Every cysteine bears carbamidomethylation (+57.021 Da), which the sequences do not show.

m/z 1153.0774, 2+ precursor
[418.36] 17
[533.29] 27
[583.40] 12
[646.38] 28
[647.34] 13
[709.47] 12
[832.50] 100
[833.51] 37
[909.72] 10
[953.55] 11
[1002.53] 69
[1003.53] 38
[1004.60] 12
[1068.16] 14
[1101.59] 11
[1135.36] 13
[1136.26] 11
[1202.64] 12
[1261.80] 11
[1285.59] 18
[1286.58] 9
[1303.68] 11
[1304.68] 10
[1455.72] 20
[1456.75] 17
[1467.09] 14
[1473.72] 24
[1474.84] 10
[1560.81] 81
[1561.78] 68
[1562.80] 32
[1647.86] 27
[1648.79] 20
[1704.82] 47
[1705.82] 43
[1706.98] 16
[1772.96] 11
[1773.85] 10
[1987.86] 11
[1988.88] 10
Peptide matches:
1. VATESIGSPTCTVGLWIDVGSR	firm, 99%
Mods: only the fixed ones | Chemical formula: C99H161N27O34S | Precursor mass error: -0.8 ppm | Explained intensity: 84% | Cleavages seen: 12 of 21 | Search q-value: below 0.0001 | Residues whose order the peaks leave open: V1-A2, T3-S5, P9-C11, G14-L15, V19-R22
Fragment matches: 832.50 -> y7; 1560.81 -> y14; 1002.53 -> y9; 1561.78 -> y14 isotope; 1704.82 -> y16; 1705.82 -> y16 isotope; 1003.53 -> y9 isotope; 833.51 -> y7 isotope; 646.38 -> y6; 533.29 -> y5; 1647.86 -> y15; 1473.72 -> b15; 1455.72 -> b15-H2O; 1648.79 -> y15 isotope; 1285.59 -> b13-H2O; 418.36 -> y4; 1456.75 -> b15-H2O isotope; 1068.16 -> y20^2; 647.34 -> y6 isotope; 1202.64 -> y11; 583.40 -> b6-H2O; 1772.96 -> b17; 1303.68 -> b13; 1101.59 -> y10; 1474.84 -> b15 isotope; 909.72 -> y17^2; 1773.85 -> b17 isotope; 1304.68 -> b13 isotope; 1286.58 -> b13-H2O isotope

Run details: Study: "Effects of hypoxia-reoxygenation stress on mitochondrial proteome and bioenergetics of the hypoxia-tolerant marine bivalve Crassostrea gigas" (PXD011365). The sample comes from Magallana gigas. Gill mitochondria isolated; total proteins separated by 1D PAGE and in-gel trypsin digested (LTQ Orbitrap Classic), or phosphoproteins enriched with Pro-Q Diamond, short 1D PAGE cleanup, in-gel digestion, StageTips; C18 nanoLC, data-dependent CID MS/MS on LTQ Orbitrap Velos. Sample details: material: gill mitochondria; extract: phosphoprotein-enriched mitochondrial proteins. Digestion enzyme: trypsin. Low-resolution MS/MS; allow 0.5 m/z on fragment masses.